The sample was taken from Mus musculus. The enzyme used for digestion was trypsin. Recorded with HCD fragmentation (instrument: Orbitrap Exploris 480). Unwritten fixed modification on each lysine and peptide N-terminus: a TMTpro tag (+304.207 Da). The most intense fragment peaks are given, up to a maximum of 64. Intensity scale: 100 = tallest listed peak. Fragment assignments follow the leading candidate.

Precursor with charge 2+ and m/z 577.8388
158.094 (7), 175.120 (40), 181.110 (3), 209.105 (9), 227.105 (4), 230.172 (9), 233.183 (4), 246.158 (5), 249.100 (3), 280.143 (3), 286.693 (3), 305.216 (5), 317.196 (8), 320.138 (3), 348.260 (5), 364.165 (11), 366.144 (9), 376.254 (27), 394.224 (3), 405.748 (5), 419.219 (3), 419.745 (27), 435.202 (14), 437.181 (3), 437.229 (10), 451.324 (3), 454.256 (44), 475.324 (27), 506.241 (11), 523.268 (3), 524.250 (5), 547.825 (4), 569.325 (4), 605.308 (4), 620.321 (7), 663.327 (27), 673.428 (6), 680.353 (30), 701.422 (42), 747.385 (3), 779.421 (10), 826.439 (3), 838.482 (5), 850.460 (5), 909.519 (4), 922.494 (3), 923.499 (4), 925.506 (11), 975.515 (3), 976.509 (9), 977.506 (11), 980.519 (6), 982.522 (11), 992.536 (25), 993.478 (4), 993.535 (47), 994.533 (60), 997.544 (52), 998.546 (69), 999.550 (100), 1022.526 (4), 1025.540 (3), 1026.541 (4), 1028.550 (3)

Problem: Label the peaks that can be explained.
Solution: 158.094: y1-NH3, 175.120: y1, 246.158: y2, 280.143: HAA internal, 305.216: tag ion, 317.196: y3, 348.260: a1, 364.165: PEH internal, 376.254: b1, 419.745: b5^2, 435.202: PEHA internal, 437.229: y4-NH3, 454.256: y4, 475.324: b2, 506.241: PEHAA internal, 569.325: precursor-NH3^2, 663.327: y6-NH3, 673.428: a4, 680.353: y6, 701.422: b4, 779.421: y7, 838.482: b5, 909.519: b6

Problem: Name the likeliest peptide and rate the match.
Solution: AVPEHAAR (99%)

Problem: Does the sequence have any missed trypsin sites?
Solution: No missed sites.

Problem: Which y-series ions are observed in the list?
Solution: y1, y2, y3, y4, y6 and y7.

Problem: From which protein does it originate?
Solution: Dynactin subunit 3 (Dctn3, Q9Z0Y1), residues 118 to 125.